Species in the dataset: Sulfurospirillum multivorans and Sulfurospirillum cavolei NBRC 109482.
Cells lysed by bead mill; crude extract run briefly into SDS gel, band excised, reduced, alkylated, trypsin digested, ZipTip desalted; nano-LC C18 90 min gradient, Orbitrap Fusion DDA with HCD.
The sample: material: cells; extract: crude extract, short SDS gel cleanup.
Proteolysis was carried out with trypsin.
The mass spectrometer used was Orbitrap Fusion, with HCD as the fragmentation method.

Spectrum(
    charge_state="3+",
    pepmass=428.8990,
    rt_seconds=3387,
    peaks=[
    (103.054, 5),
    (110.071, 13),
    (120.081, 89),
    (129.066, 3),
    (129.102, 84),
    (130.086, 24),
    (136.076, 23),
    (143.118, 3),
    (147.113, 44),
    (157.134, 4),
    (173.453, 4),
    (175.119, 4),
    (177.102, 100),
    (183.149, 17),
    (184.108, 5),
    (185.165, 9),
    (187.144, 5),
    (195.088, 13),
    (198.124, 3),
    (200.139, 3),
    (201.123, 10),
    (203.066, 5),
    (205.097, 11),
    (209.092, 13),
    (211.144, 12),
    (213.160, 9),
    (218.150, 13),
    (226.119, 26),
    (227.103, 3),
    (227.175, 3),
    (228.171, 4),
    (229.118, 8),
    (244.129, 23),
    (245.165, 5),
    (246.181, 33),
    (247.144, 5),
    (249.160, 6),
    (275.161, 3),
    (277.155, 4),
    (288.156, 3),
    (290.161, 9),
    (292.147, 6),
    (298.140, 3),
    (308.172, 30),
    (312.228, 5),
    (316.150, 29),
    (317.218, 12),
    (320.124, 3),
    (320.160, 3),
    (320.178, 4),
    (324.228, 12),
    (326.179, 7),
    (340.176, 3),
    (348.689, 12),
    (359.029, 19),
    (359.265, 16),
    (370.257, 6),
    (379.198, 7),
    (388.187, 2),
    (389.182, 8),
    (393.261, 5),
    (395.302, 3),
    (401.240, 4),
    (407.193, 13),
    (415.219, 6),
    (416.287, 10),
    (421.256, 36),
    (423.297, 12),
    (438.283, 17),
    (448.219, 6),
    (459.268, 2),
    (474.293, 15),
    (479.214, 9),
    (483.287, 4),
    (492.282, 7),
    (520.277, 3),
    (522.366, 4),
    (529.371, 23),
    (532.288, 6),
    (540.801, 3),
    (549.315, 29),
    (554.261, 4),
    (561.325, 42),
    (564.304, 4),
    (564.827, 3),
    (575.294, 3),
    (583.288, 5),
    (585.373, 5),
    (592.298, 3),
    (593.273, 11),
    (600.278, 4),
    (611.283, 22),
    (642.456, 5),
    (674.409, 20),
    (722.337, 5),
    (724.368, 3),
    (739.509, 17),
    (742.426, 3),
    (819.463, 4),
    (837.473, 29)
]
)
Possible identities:
  GFDKYLSDIVK | almost certain
Modified residues: none
Molecular formula: C60H93N13O18
Calculated mass: 1283.6762 Da
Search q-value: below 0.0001
Protein match: Cell shape-determining protein MreB (mreB1, A0AA86DYD0)
Protein positions: 301-311
Stretches of unproven order: G1-F2
Ion assignments: 120.081 [imm. F], 129.102 [y1-H2O], 130.086 [y1-NH3], 136.076 [imm. Y], 147.113 [y1], 177.102 [a2], 185.165 [internal IV-CO], 201.123 [internal LS], 203.066 [internal SD], 205.097 [b2], 213.160 [internal IV], 228.171 [y2-H2O], 229.118 [internal DI], 244.129 [internal DK], 246.181 [y2], 249.160 [internal YL-CO], 277.155 [internal YL], 298.140 [internal LSD-H2O], 316.150 [internal LSD], 320.124 [b3], 359.265 [y3], 407.193 [internal DKY], 415.219 [internal SDIV], 448.219 [b4], 474.293 [y4], 479.214 [internal YLSD], 483.287 [y8(2+)], 492.282 [internal KYLS], 520.277 [internal DKYL], 532.288 [y9-NH3(2+)], 540.801 [y9(2+)], 554.261 [internal FDKY], 561.325 [y5], 583.288 [a5], 593.273 [b5-H2O], 611.283 [b5], 674.409 [y6], 724.368 [b6], 819.463 [y7-H2O], 837.473 [y7]